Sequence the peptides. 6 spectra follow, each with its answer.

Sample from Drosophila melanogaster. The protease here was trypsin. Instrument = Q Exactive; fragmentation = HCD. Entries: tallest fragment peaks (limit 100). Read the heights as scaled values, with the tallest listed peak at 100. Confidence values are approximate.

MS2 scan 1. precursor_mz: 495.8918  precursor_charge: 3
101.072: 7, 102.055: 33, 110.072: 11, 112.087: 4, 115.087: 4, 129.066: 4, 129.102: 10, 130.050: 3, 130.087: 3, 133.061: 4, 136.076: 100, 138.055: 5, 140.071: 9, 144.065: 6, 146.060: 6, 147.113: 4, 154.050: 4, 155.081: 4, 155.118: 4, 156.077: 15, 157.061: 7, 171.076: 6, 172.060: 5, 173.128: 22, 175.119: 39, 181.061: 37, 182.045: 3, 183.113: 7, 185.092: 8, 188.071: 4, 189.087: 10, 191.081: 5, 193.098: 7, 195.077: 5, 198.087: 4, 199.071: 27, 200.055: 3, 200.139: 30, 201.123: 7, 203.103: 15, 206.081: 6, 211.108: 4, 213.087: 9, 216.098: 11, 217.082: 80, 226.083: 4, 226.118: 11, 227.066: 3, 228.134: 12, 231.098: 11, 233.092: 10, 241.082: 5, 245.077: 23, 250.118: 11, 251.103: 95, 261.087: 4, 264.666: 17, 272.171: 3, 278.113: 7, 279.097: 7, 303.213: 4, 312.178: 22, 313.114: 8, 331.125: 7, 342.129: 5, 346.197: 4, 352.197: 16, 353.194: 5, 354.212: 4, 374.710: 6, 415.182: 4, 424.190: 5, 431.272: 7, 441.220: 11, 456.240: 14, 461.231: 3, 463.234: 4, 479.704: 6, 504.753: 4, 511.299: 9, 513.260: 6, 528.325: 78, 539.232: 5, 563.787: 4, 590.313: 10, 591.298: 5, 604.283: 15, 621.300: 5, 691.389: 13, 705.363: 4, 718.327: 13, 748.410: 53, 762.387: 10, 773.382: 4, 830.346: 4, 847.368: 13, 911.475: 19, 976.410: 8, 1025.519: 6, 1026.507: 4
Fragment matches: 175.119 -> y1+, 303.213 -> y2+, 431.272 -> y3+, 528.325 -> y4+, 264.666 -> y4++, 691.389 -> y5+, 346.197 -> y5++, 748.410 -> y6+, 374.710 -> y6++, 911.475 -> y7+, 456.240 -> y7++, 1025.519 -> y8+, 513.260 -> y8++, 563.787 -> y9++, 621.300 -> y10++, 245.077 -> b2+, 511.299 -> y4-NH3+, 504.753 -> y8-NH3++, 227.066 -> b2-H2O+, 217.082 -> a2+, 313.114 -> int DTN-H2O, 331.125 -> int DTN, 354.212 -> int PQK, 101.072 -> Q immonium, 102.055 -> E immonium, 112.087 -> R-NH3 immonium, 136.076 -> Y immonium
Candidates, best first: {"DEDTNYGYPQKR": 0.99}
Modified residues: none; Calculated monoisotopic mass: 1484.6532 Da; Precursor error: +0.3 ppm; Residues whose order the peaks leave open: D1-E2

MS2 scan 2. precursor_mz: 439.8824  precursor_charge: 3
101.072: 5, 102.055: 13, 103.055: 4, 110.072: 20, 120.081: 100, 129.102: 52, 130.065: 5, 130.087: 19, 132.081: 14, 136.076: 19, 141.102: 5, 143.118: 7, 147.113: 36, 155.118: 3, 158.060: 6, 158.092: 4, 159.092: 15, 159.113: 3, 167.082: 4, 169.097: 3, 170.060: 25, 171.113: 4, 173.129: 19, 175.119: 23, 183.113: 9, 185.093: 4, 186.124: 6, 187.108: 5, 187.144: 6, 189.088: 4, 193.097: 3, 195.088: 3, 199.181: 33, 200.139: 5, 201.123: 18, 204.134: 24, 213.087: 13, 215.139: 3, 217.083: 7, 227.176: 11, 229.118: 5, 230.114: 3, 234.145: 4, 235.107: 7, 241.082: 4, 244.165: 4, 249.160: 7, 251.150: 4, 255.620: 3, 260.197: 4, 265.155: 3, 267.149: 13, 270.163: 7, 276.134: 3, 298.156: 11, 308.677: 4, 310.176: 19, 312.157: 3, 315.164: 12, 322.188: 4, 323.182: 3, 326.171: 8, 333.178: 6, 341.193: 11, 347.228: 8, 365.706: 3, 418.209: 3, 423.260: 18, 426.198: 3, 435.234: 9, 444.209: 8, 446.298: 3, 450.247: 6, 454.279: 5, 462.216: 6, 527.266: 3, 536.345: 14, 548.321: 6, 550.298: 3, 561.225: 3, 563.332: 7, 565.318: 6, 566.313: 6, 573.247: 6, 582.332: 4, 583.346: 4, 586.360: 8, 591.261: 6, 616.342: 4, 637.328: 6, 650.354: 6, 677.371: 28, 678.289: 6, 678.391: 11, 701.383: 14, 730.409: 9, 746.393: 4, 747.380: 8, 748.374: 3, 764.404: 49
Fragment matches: 147.113 -> y1+, 204.134 -> y2+, 333.178 -> y3+, 462.216 -> y4+, 591.261 -> y5+, 678.289 -> y6+, 158.092 -> b2++, 527.266 -> b4+, 129.102 -> y1-H2O+, 130.087 -> y1-NH3+, 186.124 -> y2-H2O+, 187.108 -> y2-NH3+, 315.164 -> y3-H2O+, 444.209 -> y4-H2O+, 573.247 -> y5-H2O+, 298.156 -> b2-NH3+, 255.620 -> b4-NH3++, 312.157 -> b5-NH3++, 102.055 -> E immonium, 159.092 -> W immonium
Candidates, best first: {"WKPDLSEEEGK": 0.99}
Modified residues: none; Calculated monoisotopic mass: 1316.6248 Da; Precursor error: +0.4 ppm; Residues whose order the peaks leave open: W1-K2, P3-D4

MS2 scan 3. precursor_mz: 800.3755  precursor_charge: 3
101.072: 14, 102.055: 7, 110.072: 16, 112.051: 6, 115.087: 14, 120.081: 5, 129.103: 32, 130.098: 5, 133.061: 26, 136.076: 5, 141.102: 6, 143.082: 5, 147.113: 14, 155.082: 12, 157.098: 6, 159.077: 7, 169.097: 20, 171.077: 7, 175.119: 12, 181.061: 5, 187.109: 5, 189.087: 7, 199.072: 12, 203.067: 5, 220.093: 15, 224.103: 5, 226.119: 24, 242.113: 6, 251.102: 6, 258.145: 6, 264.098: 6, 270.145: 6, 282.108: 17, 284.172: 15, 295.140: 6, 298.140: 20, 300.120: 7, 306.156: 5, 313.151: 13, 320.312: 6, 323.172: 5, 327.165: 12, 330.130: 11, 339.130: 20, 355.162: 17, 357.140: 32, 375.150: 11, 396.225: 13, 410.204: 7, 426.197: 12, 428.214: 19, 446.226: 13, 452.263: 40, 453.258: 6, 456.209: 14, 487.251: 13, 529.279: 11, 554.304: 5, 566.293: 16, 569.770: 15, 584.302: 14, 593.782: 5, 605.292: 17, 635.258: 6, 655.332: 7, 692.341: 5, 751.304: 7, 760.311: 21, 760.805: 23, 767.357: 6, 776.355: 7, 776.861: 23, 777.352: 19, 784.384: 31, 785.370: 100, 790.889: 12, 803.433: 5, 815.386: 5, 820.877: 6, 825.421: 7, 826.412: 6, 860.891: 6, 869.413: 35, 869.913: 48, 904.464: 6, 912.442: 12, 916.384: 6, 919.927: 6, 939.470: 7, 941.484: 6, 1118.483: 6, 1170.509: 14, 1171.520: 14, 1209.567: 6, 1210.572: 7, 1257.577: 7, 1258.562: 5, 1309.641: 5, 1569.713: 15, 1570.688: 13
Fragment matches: 147.113 -> y1+, 284.172 -> y2+, 452.263 -> y4+, 825.421 -> y8+, 912.442 -> y9+, 1257.577 -> y13+, 1569.713 -> y17+, 785.370 -> y17++, 820.877 -> y18++, 869.413 -> y19++, 919.927 -> y20++, 375.150 -> b4+, 129.103 -> y1-H2O+, 776.355 -> y17-H2O++, 776.861 -> y17-NH3++, 860.891 -> y19-NH3++, 199.072 -> b2-H2O+, 300.120 -> b3-H2O+, 357.140 -> b4-H2O+, 456.209 -> b5-H2O+, 1118.483 -> b25-NH3++, 102.055 -> a1+, 189.087 -> a2+, 224.103 -> int PGS-H2O, 226.119 -> int APG, 242.113 -> int PGS, 258.145 -> int TGV, 270.145 -> int TPA, 306.156 -> int PAH, 313.151 -> int APGS, 323.172 -> int PAPG, 410.204 -> int PAPGS, 110.072 -> H immonium, 869.913 -> y19++ isotope
Candidates, best first: {"ESTGVSTPAPGSASGSNSGNTTPAHK": 0.90}
Modified residues: none; Calculated monoisotopic mass: 2398.0997 Da; Precursor error: +2.1 ppm; Residues whose order the peaks leave open: E1-G4, V5-S6, P10-A13, S14-N17, G19-T22, P23-A24

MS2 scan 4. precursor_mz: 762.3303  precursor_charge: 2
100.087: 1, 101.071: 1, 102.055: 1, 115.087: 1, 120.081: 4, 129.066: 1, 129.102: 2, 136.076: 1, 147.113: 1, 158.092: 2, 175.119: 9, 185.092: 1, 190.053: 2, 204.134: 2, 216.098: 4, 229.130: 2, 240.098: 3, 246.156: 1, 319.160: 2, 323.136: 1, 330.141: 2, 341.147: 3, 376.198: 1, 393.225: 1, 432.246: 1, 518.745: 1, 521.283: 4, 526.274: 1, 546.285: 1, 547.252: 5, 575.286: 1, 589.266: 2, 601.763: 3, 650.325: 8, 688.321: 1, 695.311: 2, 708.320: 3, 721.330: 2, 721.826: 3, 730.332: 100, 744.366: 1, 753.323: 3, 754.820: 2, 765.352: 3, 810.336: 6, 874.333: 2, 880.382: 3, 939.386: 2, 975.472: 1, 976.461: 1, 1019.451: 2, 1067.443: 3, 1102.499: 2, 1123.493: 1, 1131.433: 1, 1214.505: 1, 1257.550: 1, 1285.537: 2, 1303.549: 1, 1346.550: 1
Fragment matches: 175.119 -> y1+, 246.156 -> y2+, 393.225 -> y3+, 521.283 -> y4+, 650.325 -> y5+, 765.352 -> y6+, 880.382 -> y7+, 518.745 -> y8++, 240.098 -> b2+, 341.147 -> b3+, 874.333 -> b7+, 1131.433 -> b9+, 158.092 -> y1-NH3+, 229.130 -> y2-NH3+, 376.198 -> y3-NH3+, 1019.451 -> y8-NH3+, 323.136 -> b3-H2O+, 695.311 -> b6-CH4SO+, 810.336 -> b7-CH4SO+, 939.386 -> b8-CH4SO+, 1067.443 -> b9-CH4SO+, 1214.505 -> b10-CH4SO+, 1285.537 -> b11-CH4SO+, 730.332 -> parent-CH4SO++, 753.323 -> parent-H2O++, 101.071 -> Q immonium, 102.055 -> E immonium, 120.081 -> F immonium
Candidates, best first: {"(pyro)-QQTM(ox)RDDEQFAR": 0.99}
Modified residues: cyclisation to pyroglutamate on the N-terminus and oxidation on M4; Calculated monoisotopic mass: 1522.6471 Da; Precursor error: -0.7 ppm; Residues whose order the peaks leave open: Q1-Q2

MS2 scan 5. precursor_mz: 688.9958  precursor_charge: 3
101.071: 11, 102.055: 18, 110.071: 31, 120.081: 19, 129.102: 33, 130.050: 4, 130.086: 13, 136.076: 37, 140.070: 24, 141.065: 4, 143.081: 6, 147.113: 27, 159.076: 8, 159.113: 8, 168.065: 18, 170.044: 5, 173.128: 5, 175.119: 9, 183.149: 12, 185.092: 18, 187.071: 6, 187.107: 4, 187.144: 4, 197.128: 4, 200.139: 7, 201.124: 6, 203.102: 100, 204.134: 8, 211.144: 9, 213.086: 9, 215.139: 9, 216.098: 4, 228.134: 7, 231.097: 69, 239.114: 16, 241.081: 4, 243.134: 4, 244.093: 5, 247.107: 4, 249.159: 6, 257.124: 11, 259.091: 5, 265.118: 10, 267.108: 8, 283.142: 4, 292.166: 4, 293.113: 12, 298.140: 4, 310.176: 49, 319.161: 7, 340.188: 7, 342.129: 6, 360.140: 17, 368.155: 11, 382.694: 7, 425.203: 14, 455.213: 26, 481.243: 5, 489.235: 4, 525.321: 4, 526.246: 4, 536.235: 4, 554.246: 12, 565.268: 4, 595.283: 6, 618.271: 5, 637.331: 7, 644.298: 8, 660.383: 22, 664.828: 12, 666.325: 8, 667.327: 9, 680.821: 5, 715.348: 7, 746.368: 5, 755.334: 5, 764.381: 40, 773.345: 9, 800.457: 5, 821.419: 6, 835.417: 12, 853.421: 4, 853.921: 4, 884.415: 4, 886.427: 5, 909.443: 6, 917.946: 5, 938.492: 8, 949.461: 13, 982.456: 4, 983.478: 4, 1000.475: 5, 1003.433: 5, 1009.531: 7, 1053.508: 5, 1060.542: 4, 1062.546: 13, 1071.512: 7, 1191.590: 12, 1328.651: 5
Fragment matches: 147.113 -> y1+, 310.176 -> y2+, 425.203 -> y3+, 554.246 -> y4+, 667.327 -> y5+, 764.381 -> y6+, 382.694 -> y6++, 835.417 -> y7+, 949.461 -> y8+, 1062.546 -> y9+, 1191.590 -> y10+, 1328.651 -> y11+, 664.828 -> y11++, 715.348 -> y12++, 853.421 -> y14++, 917.946 -> y15++, 231.097 -> b2+, 360.140 -> b3+, 1003.433 -> b8+, 129.102 -> y1-H2O+, 130.086 -> y1-NH3+, 292.166 -> y2-H2O+, 536.235 -> y4-H2O+, 746.368 -> y6-H2O+, 213.086 -> b2-H2O+, 342.129 -> b3-H2O+, 618.271 -> b5-H2O+, 203.102 -> a2+, 183.149 -> int PL-CO, 187.144 -> int IT-CO, 197.128 -> int IT-H2O, 200.139 -> int LN-CO, 211.144 -> int PL, 215.139 -> int IT, 228.134 -> int LN, 239.114 -> int TH, 241.081 -> int EE-H2O, 243.134 -> int EL, 259.091 -> int EE, 265.118 -> int EY-CO, 267.108 -> int HE, 283.142 -> int NAP, 293.113 -> int EY, 340.188 -> int PLE, 368.155 -> int THE, 455.213 -> int PLED, 481.243 -> int ITHE, 102.055 -> E immonium, 110.071 -> H immonium, 136.076 -> Y immonium, 853.921 -> y14++ isotope
Candidates, best first: {"TEEYITHELNAPLEDYK": 0.99}
Modified residues: none; Calculated monoisotopic mass: 2063.9688 Da; Precursor error: -1.5 ppm; Residues whose order the peaks leave open: T1-E2, Y4-I5

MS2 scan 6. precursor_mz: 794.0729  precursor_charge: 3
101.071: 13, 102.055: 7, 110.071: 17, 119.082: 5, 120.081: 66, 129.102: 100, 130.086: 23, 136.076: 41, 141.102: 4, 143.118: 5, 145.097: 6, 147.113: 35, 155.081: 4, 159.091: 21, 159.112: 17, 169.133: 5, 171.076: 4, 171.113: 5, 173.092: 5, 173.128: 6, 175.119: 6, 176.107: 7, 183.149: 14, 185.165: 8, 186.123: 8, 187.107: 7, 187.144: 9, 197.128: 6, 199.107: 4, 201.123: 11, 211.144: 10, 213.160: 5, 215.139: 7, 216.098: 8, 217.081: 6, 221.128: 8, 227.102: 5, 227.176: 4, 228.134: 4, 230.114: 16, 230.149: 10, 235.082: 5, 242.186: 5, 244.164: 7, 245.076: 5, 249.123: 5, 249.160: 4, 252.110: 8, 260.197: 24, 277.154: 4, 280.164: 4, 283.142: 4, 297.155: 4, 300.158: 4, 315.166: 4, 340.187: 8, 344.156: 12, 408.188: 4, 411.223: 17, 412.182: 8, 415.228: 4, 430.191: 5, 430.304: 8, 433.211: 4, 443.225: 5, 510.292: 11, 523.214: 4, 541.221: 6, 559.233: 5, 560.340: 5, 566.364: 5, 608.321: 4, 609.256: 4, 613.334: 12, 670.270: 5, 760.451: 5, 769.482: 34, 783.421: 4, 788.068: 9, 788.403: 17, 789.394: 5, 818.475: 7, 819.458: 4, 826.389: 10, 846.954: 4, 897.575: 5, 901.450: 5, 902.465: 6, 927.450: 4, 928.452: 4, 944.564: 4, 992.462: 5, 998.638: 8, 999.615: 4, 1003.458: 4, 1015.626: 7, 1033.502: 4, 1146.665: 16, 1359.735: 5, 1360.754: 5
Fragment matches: 147.113 -> y1+, 260.197 -> y2+, 430.304 -> y4+, 769.482 -> y7+, 897.575 -> y8+, 998.638 -> y9+, 315.166 -> b3+, 430.191 -> b4+, 559.233 -> b5+, 129.102 -> y1-H2O+, 130.086 -> y1-NH3+, 242.186 -> y2-H2O+, 297.155 -> b3-H2O+, 412.182 -> b4-H2O+, 541.221 -> b5-H2O+, 670.270 -> b6-H2O+, 609.256 -> b11-H2O++, 102.055 -> a1+, 788.068 -> parent-H2O+++, 788.403 -> parent-NH3+++, 300.158 -> int EAV, 340.187 -> int PIE, 411.223 -> int PIEA, 510.292 -> int PIEAV, 101.071 -> Q immonium, 120.081 -> F immonium
Candidates, best first: {"EGKDEEQGFNTFTKPIEAVIK": 0.99}
Modified residues: none; Calculated monoisotopic mass: 2379.1958 Da; Precursor error: +0.4 ppm; Residues whose order the peaks leave open: E1-K3, E6-F12, P15-E17, A18-V19